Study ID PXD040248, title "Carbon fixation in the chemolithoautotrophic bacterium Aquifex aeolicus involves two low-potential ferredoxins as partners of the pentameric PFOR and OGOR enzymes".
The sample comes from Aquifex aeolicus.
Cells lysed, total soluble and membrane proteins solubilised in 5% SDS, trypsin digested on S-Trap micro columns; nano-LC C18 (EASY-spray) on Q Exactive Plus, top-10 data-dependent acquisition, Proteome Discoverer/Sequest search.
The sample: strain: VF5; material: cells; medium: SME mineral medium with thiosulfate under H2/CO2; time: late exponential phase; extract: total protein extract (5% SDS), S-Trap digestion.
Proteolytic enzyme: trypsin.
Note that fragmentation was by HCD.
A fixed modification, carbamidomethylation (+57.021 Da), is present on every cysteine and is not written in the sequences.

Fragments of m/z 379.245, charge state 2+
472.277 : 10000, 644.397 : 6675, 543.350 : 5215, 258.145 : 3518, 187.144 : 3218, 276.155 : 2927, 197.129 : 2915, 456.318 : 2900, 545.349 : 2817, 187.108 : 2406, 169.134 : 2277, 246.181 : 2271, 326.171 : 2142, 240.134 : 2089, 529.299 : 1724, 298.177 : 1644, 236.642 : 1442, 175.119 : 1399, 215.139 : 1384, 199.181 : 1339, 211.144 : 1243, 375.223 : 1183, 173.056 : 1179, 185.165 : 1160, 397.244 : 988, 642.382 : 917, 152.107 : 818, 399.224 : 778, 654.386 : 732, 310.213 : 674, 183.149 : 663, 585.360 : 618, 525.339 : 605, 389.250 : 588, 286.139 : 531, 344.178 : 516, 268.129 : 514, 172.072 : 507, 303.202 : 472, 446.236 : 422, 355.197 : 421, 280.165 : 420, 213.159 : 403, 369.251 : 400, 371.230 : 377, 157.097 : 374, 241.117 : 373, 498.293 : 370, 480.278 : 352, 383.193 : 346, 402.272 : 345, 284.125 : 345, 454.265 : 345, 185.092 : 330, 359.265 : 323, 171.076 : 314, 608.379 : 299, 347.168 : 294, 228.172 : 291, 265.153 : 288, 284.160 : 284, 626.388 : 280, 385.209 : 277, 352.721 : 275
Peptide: LTSPIVK
Certainty: 0.99
Modified residues: none
Matched intensity: 39%
Backbone bonds with an ion: 5 of 6
Organism: Aquifex aeolicus
Observed mass: 756.475 Da
Fragment ions: 187.144 = a2, 197.129 = b2-18, 215.139 = b2, 228.172 = y2-18, 246.181 = y2, 268.129 = int TSP-18, 280.165 = int SPI-18, 284.160 = b3-18, 286.139 = int TSP, 298.177 = int SPI, 310.213 = int PIV, 359.265 = y3, 371.230 = a4, 397.244 = int SPIV, 399.224 = b4, 456.318 = y4, 525.339 = y5-18, 543.350 = y5, 626.388 = y6-18, 644.397 = y6